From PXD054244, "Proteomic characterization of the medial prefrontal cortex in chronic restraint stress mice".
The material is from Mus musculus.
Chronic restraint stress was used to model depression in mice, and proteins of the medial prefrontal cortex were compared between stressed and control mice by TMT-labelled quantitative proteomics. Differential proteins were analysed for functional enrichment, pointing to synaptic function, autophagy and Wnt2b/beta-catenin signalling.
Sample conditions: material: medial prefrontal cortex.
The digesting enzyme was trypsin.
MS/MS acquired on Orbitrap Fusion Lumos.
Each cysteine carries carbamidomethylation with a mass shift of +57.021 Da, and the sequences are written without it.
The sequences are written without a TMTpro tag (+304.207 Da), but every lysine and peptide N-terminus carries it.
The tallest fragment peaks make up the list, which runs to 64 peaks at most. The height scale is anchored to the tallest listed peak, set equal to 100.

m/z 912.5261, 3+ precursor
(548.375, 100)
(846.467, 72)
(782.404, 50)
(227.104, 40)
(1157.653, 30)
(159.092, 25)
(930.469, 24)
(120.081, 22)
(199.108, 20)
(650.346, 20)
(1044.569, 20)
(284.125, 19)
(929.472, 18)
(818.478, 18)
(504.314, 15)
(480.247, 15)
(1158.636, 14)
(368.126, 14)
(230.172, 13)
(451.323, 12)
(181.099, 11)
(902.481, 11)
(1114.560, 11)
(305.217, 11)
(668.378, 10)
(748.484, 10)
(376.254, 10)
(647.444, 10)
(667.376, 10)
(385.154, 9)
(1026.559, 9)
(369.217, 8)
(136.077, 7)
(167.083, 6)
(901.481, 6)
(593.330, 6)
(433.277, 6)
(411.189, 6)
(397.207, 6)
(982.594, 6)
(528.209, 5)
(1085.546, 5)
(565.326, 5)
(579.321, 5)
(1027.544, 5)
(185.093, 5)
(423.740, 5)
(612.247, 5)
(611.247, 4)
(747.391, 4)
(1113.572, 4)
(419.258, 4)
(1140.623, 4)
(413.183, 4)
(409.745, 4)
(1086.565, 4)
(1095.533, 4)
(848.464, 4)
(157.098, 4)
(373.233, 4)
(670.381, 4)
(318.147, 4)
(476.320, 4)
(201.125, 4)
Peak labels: 548.375 (y2), 846.467 (b6), 1157.653 (b9), 650.346 (b4), 1044.569 (b8), 284.125 (int PEG), 818.478 (a6), 451.323 (y1), 305.217 (tag ion), 647.444 (y3), 1026.559 (b8-H2O), 136.077 (immonium Y), 593.330 (b3), 397.207 (int LPEG), 982.594 (y6), 565.326 (a3), 1027.544 (b8-NH3), 419.258 (b1), 1140.623 (b9-NH3)
Proposed sequence: NSSGPVPTLPEGITVAYTVPK [high, 99%]
PTMs: only the fixed ones
Chemical formula: C112[13C]14H205N25[15N]4O37
Theoretical neutral mass: 2734.5402 Da
Precursor error: +5.9 ppm
Intensity explained: 43%
Source protein: Ubiquitin-like modifier-activating enzyme 5 (Uba5, Q8VE47)
Residues: 355-375
Order not shown by the fragments: P5-V6, P7-T8, P10-V15, A16-T18